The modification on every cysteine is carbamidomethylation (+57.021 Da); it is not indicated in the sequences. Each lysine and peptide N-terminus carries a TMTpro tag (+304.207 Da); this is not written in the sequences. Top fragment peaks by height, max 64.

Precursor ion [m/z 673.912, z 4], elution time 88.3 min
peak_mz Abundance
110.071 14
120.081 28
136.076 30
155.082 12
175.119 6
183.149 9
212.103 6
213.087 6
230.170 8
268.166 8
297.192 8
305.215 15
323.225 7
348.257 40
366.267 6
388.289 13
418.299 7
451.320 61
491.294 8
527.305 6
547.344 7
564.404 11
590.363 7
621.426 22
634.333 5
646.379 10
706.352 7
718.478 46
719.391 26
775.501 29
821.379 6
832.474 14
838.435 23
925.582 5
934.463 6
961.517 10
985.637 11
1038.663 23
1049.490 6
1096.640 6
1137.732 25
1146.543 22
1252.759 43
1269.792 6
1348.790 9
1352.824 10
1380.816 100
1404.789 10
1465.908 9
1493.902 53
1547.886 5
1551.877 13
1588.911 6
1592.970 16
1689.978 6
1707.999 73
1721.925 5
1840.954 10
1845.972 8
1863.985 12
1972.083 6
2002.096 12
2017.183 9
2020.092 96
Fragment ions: y1 +K at 451.320, y2 +I at 564.404, y3 +G at 621.426, y4 +P at 718.478, y5 +G at 775.501, y7 +PL at 985.637, b3 +KMG at 925.582, b4 +L at 1038.663, b5 +V at 1137.732, b6 +D at 1252.759, b7 +Q at 1380.816, b8 +L at 1493.902, b9 +V at 1592.970, b10 +D at 1707.999, b10-18 at 1689.978, a7 at 1352.824, a8 at 1465.908, internal GP at 155.082, internal GPG at 212.103, internal DP at 213.087, internal PLG at 268.166, cleaved tag at 305.215
Call: KMGLVDQLVDPLGPGIK (0.99)
Calculated monoisotopic mass: 2691.6179 Da | Backbone bonds with an ion: 13 of 16 | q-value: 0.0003 | From protein: Trifunctional enzyme subunit alpha, mitochondrial (Hadha, Q64428) | Organism: Rattus norvegicus | Residues whose order the peaks leave open: K1-G3, P11-L12

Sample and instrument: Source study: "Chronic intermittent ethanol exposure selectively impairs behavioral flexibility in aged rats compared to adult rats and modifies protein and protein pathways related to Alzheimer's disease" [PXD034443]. The sample was sourced from Rattus norvegicus. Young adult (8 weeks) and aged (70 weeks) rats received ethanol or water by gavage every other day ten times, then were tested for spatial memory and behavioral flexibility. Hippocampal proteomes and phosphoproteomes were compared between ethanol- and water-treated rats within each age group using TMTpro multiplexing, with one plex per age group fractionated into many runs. Sample conditions: material: hippocampus; time: young adult (8 weeks old at start); tmt mix: ethanol gavage and water gavage rats; fraction: 15. Proteolytic enzyme: trypsin. MS instrument: Q Exactive HF.